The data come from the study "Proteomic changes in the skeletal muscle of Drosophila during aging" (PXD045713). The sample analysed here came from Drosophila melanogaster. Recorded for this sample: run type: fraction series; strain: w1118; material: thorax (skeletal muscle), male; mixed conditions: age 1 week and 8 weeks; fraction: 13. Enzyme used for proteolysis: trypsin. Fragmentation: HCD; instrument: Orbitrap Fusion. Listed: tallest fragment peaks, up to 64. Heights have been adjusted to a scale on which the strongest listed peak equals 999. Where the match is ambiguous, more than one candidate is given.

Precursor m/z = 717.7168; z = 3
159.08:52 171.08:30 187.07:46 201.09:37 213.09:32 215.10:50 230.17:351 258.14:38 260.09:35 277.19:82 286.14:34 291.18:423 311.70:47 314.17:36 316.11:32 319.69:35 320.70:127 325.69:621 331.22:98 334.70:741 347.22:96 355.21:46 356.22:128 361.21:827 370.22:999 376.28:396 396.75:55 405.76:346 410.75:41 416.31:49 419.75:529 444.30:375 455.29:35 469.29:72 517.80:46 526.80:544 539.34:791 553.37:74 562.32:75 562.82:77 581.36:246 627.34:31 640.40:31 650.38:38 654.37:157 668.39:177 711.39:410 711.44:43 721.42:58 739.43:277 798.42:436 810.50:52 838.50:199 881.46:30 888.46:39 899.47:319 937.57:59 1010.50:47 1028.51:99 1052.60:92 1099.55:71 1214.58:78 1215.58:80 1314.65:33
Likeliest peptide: (tmt)-TLHSAVVDAETSGDYK(tmt) (almost certain)
Molecular formula: C88[13C]8H153N21[15N]2O32; Calculated monoisotopic mass: 2150.1261 Da; Intensity explained: 90%; Order not shown by the fragments: none
Peak assignments: 376.28: y1; 539.34: y2; 654.37: y3; 711.39: y4; 798.42: y5; 899.47: y6; 1028.51: y7; 1099.55: y8; 1214.58: y9; 331.22: b1; 444.30: b2; 581.36: b3; 291.18: b3^2; 668.39: b4; 334.70: b4^2; 739.43: b5; 370.22: b5^2; 838.50: b6; 419.75: b6^2; 937.57: b7; 469.29: b7^2; 1052.60: b8; 526.80: b8^2; 562.32: b9^2; 881.46: y6-H2O; 1010.50: y7-H2O; 650.38: b4-H2O; 325.69: b4-H2O^2; 721.42: b5-H2O; 361.21: b5-H2O^2; 410.75: b6-H2O^2; 517.80: b8-H2O^2; 416.31: a2; 553.37: a3; 640.40: a4; 711.44: a5; 810.50: a6; 159.08: int. SA; 187.07: int. DA; 201.09: int. AE; 215.10: int. VD; 258.14: int. SAV; 260.09: int. SGD; 286.14: int. VDA; 314.17: int. VVD; 316.11: int. DAE; 230.17: whole tag; 562.82: b9^2 isotope; 1215.58: y9 isotope